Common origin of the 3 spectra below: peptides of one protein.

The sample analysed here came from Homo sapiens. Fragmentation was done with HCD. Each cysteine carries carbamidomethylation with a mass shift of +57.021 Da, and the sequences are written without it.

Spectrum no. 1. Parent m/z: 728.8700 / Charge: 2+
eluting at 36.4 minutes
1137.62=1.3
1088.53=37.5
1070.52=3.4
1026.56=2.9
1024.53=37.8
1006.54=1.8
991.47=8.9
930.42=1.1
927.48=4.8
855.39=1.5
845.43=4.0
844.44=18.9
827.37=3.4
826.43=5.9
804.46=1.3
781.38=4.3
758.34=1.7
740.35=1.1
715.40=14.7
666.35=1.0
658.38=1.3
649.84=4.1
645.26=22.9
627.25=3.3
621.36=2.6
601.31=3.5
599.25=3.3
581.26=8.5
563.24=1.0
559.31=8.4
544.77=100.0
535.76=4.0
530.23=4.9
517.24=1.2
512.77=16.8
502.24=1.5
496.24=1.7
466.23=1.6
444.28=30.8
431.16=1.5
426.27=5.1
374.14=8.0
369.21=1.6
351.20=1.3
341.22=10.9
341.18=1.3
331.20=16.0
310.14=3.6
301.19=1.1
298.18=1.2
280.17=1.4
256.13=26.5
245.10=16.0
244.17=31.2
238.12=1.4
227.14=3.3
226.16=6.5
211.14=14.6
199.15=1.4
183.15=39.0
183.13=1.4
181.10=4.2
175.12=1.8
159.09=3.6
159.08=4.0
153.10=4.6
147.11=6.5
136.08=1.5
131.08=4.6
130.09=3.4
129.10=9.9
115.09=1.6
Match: SAPLPM(+15.99)EGVDISPK
Assignment confidence: firm, 99%
Explained peaks: 129.10 [y1-H2O], 130.09 [y1-NH3], 131.08 [a2], 147.11 [y1], 159.08 [b2], 183.15 [int(PL-CO)], 211.14 [int(PL)], 226.16 [y2-H2O], 227.14 [y2-NH3], 238.12 [b3-H2O], 244.17 [y2], 245.10 [int(PM(+15.99))], 256.13 [b3], 280.17 [int(ISP-H2O)], 298.18 [int(ISP)], 331.20 [y3], 341.22 [a4], 351.20 [b4-H2O], 369.21 [b4], 374.14 [int(PM(+15.99)E)], 426.27 [y4-H2O], 431.16 [int(PM(+15.99)EG)], 444.28 [y4], 496.24 [y9(2+)], 512.77 [y10-CH4SO(2+)], 530.23 [int(PM(+15.99)EGV)], 535.76 [y10-H2O(2+)], 544.77 [y10(2+)], 559.31 [y5], 601.31 [y11(2+)], 645.26 [int(PM(+15.99)EGVD)], 649.84 [y12(2+)], 658.38 [y6], 715.40 [y7], 826.43 [y8-H2O], 844.44 [y8], 927.48 [y9-CH4SO], 991.47 [y9], 1024.53 [y10-CH4SO], 1070.52 [y10-H2O], 1088.53 [y10], 1137.62 [y11-CH4SO]

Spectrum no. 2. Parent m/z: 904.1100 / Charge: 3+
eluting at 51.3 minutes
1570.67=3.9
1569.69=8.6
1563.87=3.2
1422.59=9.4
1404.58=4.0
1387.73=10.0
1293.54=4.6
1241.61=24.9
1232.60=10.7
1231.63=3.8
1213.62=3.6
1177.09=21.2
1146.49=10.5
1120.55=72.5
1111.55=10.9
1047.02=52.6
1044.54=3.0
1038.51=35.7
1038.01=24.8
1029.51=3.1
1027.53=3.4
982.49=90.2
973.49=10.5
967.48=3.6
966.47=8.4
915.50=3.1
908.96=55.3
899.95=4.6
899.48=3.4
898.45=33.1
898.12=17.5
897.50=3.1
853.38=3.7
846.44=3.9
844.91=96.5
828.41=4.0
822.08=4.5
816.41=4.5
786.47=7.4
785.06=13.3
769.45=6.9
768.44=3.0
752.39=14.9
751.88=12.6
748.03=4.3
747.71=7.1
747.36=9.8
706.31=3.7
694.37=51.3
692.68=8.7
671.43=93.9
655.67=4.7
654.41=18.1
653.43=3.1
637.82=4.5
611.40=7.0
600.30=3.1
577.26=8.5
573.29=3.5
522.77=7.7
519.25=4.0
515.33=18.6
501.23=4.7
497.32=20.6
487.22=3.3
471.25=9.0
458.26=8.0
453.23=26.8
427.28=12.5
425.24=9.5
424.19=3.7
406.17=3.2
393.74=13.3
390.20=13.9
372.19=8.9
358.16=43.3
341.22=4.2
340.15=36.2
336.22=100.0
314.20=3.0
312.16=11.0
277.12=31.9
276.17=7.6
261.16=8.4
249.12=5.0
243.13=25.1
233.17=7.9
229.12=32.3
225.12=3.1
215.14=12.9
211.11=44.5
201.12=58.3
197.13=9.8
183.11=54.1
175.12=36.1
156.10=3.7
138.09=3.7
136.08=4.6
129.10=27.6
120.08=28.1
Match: EVELFEFKGEDLTEEEDGGIIRR
Assignment confidence: firm, 99%
Explained peaks: 120.08 [Imm-F], 175.12 [y1], 197.13 [int(LT-H2O)], 201.12 [a2], 211.11 [b2-H2O], 215.14 [int(LT)], 225.12 [int(EL-H2O)], 229.12 [b2], 233.17 [int(LF-CO)], 243.13 [int(EL)], 249.12 [int(FE-CO)], 261.16 [int(LF)], 276.17 [int(FK)], 277.12 [int(FE)], 314.20 [y2-NH3], 336.22 [y6(2+)], 340.15 [b3-H2O], 341.22 [int(GGII)], 358.16 [b3], 372.19 [int(ELF-H2O)], 390.20 [int(ELF)], 393.74 [y7(2+)], 424.19 [int(FEF)], 427.28 [y3-NH3], 453.23 [b4-H2O], 458.26 [y8(2+)], 471.25 [b4], 519.25 [int(ELFE)], 522.77 [y9(2+)], 600.30 [b5-H2O], 637.82 [y11(2+)], 654.41 [y6-NH3], 671.43 [y6], 694.37 [y12(2+)], 747.36 [b6], 751.88 [y13(2+)], 752.39 [y13(2+) 13C], 785.06 [y20(3+)], 816.41 [y14(2+)], 844.91 [y15(2+)], 897.50 [y8-H2O], 898.12 [parent-H2O(3+)], 898.45 [parent-H2O(3+) 13C], 899.95 [y16-H2O(2+)], 908.96 [y16(2+)], 915.50 [y8], 973.49 [y17-H2O(2+)], 982.49 [y17(2+)], 1027.53 [y9-NH3], 1038.01 [y18-H2O(2+)], 1038.51 [y18-H2O(2+) 13C], 1044.54 [y9], 1047.02 [y18(2+)], 1111.55 [y19-H2O(2+)], 1120.55 [y19(2+)], 1177.09 [y20(2+)], 1232.60 [y21-H2O(2+)], 1241.61 [y21(2+)], 1387.73 [y12]

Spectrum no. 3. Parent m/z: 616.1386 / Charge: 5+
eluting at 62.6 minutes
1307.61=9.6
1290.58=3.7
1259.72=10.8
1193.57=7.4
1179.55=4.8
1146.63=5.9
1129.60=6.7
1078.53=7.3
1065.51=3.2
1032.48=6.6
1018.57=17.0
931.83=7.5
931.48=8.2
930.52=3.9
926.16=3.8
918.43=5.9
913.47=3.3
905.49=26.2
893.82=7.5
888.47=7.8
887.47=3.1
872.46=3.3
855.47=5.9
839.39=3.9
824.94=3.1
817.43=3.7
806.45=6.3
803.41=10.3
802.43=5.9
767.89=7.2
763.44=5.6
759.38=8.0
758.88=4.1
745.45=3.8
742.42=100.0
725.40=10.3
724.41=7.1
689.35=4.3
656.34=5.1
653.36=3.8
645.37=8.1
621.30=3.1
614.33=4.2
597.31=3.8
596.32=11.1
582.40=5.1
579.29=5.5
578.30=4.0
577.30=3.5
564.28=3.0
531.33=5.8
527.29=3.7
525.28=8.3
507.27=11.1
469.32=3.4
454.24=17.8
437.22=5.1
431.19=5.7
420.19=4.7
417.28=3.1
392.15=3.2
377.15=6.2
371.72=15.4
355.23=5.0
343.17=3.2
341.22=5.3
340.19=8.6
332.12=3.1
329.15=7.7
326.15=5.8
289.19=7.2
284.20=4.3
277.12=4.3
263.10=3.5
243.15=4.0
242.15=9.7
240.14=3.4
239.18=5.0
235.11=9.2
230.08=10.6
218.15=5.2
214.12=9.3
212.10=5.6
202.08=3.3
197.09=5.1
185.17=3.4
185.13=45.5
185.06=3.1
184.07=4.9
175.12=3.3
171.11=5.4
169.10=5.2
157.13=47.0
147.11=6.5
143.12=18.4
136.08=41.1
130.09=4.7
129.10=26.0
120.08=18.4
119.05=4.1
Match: LAVNDFELARADFQKVLQLYPNNKAAK
Assignment confidence: firm, 99%
Explained peaks: 120.08 [Imm-F], 129.10 [y1-H2O], 130.09 [y1-NH3], 136.08 [Imm-Y], 143.12 [int(AV-CO)], 147.11 [y1], 157.13 [a2], 171.11 [int(AV)], 185.13 [b2], 202.08 [int(ND-CO)], 212.10 [int(PN)], 214.12 [int(VN)], 218.15 [y2], 230.08 [int(ND)], 235.11 [int(DF-CO)], 242.15 [int(LQ)], 243.15 [int(NK)], 263.10 [int(DF)], 277.12 [int(FE)], 284.20 [b3], 289.19 [y3], 326.15 [int(PNN)], 329.15 [int(VND)], 341.22 [int(VLQ)], 343.17 [int(RAD)], 355.23 [int(LQL)], 371.72 [y7(2+)], 377.15 [int(NDF)], 392.15 [int(DFE)], 417.28 [y4], 454.24 [int(PNNK)], 469.32 [int(QKVL)], 525.28 [int(PNNKA)], 531.33 [y5], 596.32 [int(PNNKAA)], 645.37 [y6], 725.40 [y7-NH3], 742.42 [y7], 763.44 [y20(3+)], 806.45 [y21(3+)], 855.47 [y22(3+)], 887.47 [b23(3+)], 893.82 [y23(3+)], 905.49 [y8], 931.83 [y24(3+)], 1018.57 [y9], 1129.60 [b10], 1146.63 [y10], 1259.72 [y11]

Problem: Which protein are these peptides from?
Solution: Peptidyl-prolyl cis-trans isomerase FKBP4 (FKBP4, Q02790).

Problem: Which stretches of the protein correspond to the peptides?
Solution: SAPLPMEGVDISPK (15-28), EVELFEFKGEDLTEEEDGGIIRR (131-153), LAVNDFELARADFQKVLQLYPNNKAAK (364-390).

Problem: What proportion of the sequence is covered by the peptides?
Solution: 64 of the 459 residues, or 14%.